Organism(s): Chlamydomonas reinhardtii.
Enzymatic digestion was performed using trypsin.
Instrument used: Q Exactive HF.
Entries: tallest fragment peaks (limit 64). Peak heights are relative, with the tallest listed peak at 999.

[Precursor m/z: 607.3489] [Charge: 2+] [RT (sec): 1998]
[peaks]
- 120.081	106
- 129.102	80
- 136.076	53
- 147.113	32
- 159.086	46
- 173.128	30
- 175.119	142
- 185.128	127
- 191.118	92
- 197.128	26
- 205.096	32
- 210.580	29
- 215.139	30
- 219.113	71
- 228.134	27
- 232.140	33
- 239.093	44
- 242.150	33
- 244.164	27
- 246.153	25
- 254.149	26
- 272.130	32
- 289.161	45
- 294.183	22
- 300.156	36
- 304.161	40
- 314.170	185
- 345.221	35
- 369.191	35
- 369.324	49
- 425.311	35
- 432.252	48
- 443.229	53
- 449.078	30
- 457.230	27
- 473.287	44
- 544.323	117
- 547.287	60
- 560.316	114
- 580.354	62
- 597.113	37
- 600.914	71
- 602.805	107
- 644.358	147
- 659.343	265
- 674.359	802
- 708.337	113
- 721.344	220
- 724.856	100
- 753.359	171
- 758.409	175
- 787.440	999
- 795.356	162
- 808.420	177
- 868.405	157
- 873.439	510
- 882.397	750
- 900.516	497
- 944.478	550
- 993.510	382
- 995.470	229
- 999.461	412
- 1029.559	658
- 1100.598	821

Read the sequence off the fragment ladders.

The 2+ precursor ion, m/z 607.3489, has neutral mass 1212.683 Da.

y series, C-terminal residue first, counted from water plus a proton (19.018):
y1 175.119: +156.101 = R
y2 232.140: +57.021 = G
y3 345.221: +113.081 = L/I
y4 473.287: +128.066 = Q
y5 560.316: +87.029 = S
y6 674.359: +114.043 = N
y7 787.440: +113.081 = L/I
y8 900.516: +113.076 = L/I
y9 1029.559: +129.043 = E
y10 1100.598: +71.039 = A
From the last y ion to the whole peptide (MH+): 113.09 = L/I

b ions, from the N-terminus, starting at a proton (1.007):
b2 185.128: +184.121 = a gap that fits A + L/I (order open)
b3 314.170: +129.042 = E

The peptide matched here is IAELLNSQLGR; its mass is calculated as 1212.683 Da. Caveat: nothing in these steps tells L from I.

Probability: 99%
Fragment ions: y(1) = 175.119 | y(2) = 232.140 | y(3) = 345.221 | y(4) = 473.287 | y(5) = 560.316 | y(6) = 674.359 | y(7) = 787.440 | y(8) = 900.516 | y(9) = 1029.559 | y(10) = 1100.598 | b(2) = 185.128 | b(3) = 314.170 | internal LN = 228.134 | internal QL = 242.150